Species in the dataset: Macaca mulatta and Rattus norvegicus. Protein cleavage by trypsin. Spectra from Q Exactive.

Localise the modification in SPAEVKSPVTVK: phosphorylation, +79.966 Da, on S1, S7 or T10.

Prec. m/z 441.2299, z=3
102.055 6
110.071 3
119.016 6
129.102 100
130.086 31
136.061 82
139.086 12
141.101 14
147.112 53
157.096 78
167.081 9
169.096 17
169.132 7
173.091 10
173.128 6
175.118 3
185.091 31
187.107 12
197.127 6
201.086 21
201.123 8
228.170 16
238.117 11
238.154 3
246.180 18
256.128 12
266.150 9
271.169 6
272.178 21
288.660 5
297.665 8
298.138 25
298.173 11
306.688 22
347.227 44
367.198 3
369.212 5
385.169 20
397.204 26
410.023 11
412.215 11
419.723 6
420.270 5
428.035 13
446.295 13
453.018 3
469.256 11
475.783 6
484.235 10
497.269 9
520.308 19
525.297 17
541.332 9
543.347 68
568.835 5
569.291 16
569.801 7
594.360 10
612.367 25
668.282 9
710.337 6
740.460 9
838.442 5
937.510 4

The location is S7: SPAEVKS(ph)PVTVK. The observation of y5++ at 272.178, y3 at 347.227 and y5 at 543.347 is consistent with S7 and inconsistent with T10. The fragment evidence, b2 at 185.091, b4 at 385.169 and y10++ at 569.291, agrees with S7 but not with S1.

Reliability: 99%
Peaks accounted for:
ion	m/z
y1	147.112
y2	246.180
y3	347.227
y4	446.295
y5	543.347
y5++	272.178
y7	838.442
y7++	419.723
y8	937.510
y8++	469.256
y10++	569.291
y11+++	412.215
b2	185.091
b3	256.128
b4	385.169
b5	484.235
y1-H2O	129.102
y1-NH3	130.086
y2-H2O	228.170
y6-H3PO4	612.367
y6-H3PO4++	306.688
y7-H3PO4	740.460
y8-H3PO4++	420.270
y10-H3PO4++	520.308
y11-H3PO4++	568.835
b2-H2O	167.081
b3-H2O	238.117
b6-H2O++	297.665
a2	157.096
int(PA-CO)	141.101
int(PA)	169.096
int(PV-CO)	169.132
int(AE-CO)	173.091
int(VT-CO)	173.128
int(PV)	197.127
int(AE)	201.086
int(VT)	201.123
int(PAE)	298.138
int(PVT)	298.173
int(PAEV)	397.204
int(PAEVK)	525.297
E immonium	102.055